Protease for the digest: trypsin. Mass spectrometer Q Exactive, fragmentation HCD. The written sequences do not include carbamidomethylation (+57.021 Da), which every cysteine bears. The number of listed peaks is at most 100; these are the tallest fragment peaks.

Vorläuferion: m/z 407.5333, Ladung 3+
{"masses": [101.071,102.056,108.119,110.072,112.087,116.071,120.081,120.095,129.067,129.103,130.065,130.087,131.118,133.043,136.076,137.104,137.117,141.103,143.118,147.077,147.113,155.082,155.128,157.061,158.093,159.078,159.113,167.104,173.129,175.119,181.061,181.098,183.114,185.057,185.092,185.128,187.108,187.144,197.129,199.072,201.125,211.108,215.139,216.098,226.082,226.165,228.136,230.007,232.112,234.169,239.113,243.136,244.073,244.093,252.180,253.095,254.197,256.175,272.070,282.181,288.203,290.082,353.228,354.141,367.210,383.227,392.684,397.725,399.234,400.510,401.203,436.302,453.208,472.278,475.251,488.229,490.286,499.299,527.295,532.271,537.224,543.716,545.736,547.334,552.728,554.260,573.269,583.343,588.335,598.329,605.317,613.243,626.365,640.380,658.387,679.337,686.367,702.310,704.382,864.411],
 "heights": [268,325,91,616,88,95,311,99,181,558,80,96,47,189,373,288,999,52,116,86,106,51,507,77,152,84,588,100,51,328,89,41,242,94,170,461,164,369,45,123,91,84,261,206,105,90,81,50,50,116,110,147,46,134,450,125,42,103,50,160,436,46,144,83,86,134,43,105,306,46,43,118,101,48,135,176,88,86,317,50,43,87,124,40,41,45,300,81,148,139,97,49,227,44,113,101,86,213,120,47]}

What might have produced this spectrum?
- LNECVDHTPK[Label:13C(6)15N(2)] (99%)

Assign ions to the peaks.
  102.056 Imm-E
  110.072 Imm-H
  133.043 Imm-C(cam)
  137.117 y1-18
  155.128 y1
  211.108 b2-17
  228.136 b2
  234.169 y2-18
  252.180 y2
  353.228 y3
  472.278 y4-18
  488.229 y8-18^2
  490.286 y4
  545.736 y9-17^2
  554.260 y9^2
  605.317 y5
  686.367 y6-18
  704.382 y6
  864.411 y7

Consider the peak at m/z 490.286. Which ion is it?
Ion y4 is the peak at m/z 490.286: the last 4 residues (HTPK), charge 1+.